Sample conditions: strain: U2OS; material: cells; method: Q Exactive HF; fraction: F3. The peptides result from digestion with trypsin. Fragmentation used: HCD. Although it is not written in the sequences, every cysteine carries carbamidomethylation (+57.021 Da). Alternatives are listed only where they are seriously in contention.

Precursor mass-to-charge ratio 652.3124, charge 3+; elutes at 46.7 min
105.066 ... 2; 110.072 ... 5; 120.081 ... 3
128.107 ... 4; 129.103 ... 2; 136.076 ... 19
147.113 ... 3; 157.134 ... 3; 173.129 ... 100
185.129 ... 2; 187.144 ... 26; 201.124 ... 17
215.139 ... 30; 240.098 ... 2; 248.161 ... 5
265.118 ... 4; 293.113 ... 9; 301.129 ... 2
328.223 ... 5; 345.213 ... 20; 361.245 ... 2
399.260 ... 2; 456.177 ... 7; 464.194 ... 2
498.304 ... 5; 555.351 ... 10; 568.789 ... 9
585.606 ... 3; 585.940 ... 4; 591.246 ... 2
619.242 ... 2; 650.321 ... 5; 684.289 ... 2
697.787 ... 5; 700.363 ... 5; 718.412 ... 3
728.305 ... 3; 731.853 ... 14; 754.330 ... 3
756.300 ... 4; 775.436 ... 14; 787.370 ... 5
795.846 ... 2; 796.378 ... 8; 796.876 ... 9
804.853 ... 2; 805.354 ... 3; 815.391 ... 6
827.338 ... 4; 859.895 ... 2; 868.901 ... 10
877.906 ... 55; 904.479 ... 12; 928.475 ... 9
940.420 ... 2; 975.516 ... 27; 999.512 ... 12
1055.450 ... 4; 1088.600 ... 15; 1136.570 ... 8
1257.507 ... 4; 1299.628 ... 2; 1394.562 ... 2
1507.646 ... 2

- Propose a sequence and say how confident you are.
    SIYEYYHALDSDHLTK	confident

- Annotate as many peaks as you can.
  a2+ = 173.129, y14++ = 877.906, Imm-Y = 136.076, b2+ = 201.124, y12++ = 731.853, y9+ = 999.512, y14-H2O++ = 868.901, y13++ iso1 = 796.876, y10++ = 568.789, YE internal = 293.113, y8+ = 928.475, y13++ = 796.378, y10+ = 1136.570, YEY internal = 456.177, y7+ = 815.391, Imm-H = 110.072, y2+ = 248.161, y4+ = 498.304, y13-H2O++ = 787.370, y11++ = 650.321, y6+ = 700.363, y14+++ iso1 = 585.940, YE-CO internal = 265.118, y14+++ = 585.606, y1+ = 147.113, AL-CO internal = 157.134, y3+ = 361.245, AL internal = 185.129, YH internal = 301.129, y1-H2O+ = 129.103, y11+ = 1299.628, YYH internal = 464.194, YEYY internal = 619.242
Likely interfering peptide: TLIAEGYPIPTK, 2+, precursor 651.87. Ions: b2+ = 215.139, b3+ = 328.223, y3+ = 345.213, b4+ = 399.260, y5+ = 555.351, y6+ = 718.412, y7+ = 775.436, y8+ = 904.479, y9+ = 975.516, y10+ = 1088.600